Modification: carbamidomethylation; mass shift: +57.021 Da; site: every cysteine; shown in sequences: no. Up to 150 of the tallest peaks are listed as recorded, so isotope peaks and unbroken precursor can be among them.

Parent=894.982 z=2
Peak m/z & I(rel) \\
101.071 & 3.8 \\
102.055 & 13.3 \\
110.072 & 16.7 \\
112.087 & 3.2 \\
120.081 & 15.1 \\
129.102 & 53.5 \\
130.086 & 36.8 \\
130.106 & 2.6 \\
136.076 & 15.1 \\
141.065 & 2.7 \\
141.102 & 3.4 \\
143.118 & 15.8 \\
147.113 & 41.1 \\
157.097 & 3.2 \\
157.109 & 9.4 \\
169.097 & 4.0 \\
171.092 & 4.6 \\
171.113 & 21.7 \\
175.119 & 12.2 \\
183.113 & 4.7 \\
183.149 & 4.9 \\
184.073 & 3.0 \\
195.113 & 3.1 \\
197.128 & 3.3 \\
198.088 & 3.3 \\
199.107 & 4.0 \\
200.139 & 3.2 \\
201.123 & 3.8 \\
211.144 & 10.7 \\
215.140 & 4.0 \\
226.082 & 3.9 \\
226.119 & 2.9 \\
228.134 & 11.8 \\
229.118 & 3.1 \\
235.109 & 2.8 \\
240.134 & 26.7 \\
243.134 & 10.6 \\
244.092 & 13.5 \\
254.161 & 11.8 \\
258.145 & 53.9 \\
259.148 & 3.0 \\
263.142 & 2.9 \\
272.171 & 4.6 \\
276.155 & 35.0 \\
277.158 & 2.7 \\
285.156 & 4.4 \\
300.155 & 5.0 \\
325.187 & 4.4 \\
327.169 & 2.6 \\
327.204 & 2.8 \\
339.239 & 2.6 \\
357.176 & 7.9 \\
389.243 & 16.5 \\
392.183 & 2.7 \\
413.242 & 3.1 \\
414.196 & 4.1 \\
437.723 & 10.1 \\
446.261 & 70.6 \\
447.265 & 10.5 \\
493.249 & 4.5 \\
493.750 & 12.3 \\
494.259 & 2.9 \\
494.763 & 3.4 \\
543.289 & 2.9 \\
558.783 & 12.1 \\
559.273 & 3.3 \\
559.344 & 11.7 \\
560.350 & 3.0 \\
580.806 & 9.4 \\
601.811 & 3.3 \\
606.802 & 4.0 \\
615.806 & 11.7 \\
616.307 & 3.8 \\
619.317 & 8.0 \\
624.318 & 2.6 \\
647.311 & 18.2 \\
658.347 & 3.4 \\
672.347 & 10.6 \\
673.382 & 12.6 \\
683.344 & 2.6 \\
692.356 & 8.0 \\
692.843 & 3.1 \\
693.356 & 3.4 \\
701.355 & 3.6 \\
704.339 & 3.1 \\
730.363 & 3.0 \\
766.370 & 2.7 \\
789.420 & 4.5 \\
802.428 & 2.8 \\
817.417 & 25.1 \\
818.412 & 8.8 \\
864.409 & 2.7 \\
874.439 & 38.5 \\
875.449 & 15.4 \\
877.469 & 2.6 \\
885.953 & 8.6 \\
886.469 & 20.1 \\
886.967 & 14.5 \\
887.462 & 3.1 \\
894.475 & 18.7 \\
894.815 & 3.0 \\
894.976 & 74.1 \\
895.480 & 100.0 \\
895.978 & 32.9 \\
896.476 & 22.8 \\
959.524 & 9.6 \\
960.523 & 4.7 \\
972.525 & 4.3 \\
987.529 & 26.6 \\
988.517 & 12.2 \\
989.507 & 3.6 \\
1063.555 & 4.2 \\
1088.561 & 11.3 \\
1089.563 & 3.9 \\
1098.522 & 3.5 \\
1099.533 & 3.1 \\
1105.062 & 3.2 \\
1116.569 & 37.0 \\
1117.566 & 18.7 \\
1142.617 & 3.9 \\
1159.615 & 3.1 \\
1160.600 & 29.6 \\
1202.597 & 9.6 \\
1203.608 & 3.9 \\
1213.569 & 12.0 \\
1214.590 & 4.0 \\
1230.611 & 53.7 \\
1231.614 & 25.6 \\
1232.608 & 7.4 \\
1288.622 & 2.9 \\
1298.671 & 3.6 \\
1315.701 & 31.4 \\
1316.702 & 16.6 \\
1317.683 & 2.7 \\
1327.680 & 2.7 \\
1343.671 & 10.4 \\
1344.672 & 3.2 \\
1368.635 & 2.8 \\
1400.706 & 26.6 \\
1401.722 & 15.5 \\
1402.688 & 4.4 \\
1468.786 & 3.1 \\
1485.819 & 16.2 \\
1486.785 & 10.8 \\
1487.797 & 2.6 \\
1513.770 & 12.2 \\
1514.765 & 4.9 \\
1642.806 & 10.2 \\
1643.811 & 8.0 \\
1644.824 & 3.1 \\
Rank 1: RPYTEGLGLENIGLEK
Confidence in the match: 0.99
PTMs: none | Molecular formula: C79H129N21O26 | Explained intensity: 75% | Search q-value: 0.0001 | Source protein: Dihydrolipoyl dehydrogenase (NCU02407, Q7S477) | Location: 312-327 | Order taken from the database: R1-P2, Y3-E5
Labelled peaks: 147.113 = y1 +K, 276.155 = y2 +E, 389.243 = y3 +L, 446.261 = y4 +G, 559.344 = y5 +I, 673.382 = y6 +N, 802.428 = y7 +E, 972.525 = y9 +GL, 1142.617 = y11 +GL, 254.161 = b2 +RP, 647.311 = b5 +YTE, 704.339 = b6 +G, 817.417 = b7 +L, 874.439 = b8 +G, 437.723 = b8^2+, 987.529 = b9 +L, 494.259 = b9^2+, 1116.569 = b10 +E, 558.783 = b10^2+, 1230.611 = b11 +N, 615.806 = b11^2+, 1343.671 = b12 +I, 672.347 = b12^2+, 1400.706 = b13 +G, 1513.770 = b14 +L, 1642.806 = b15 +E, 129.102 = y1-H2O, 130.086 = y1-NH3, 258.145 = y2-H2O, 1213.569 = b11-NH3, 606.802 = b11-H2O^2+, 692.356 = b13-NH3^2+, 619.317 = a5, 789.420 = a7, 959.524 = a9, 1315.701 = a12, 885.953 = precursor-H2O^2+, 886.469 = precursor-NH3^2+, 894.976 = precursor^2+, 143.118 = internal GL-CO, 171.113 = internal GL, 200.139 = internal NI-CO, 215.140 = internal LE-CO, 226.082 = internal EN-H2O, 228.134 = internal NI, 243.134 = internal LE, 244.092 = internal EN, 285.156 = internal NIG, 300.155 = internal EGL, 357.176 = internal LEN, 414.196 = internal GLEN, 102.055 = E immonium, 112.087 = R-NH3 immonium, 136.076 = Y immonium, 130.106 = y1-H2O isotope, 259.148 = y2-H2O isotope, 277.158 = y2 isotope, 447.265 = y4 isotope, 494.763 = b9^2+ isotope, 560.350 = y5 isotope, 616.307 = b11^2+ isotope, 875.449 = b8 isotope, 886.967 = precursor-NH3^2+ isotope, 887.462 = precursor-NH3^2+ 2nd isotope, 895.480 = precursor^2+ isotope, 895.978 = precursor^2+ 2nd isotope, 896.476 = precursor^2+ 3rd isotope, 960.523 = a9 isotope, 1117.566 = b10 isotope, 1231.614 = b11 isotope, 1232.608 = b11 2nd isotope, 1316.702 = a12 isotope, 1344.672 = b12 isotope, 1514.765 = b14 isotope, 1643.811 = b15 isotope, 1644.824 = b15 2nd isotope

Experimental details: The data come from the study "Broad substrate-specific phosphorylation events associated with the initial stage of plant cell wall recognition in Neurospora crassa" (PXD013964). Source organism: Neurospora crassa. Recorded for this sample: strain: FGSC 2489; genotype: wild type; medium: Vogel's salts, pre-grown on 2% sucrose; treatment: glucomannodextrins; dose: 2 mM; time: 2 minute. The proteins were cleaved with trypsin. The instrument was Q Exactive.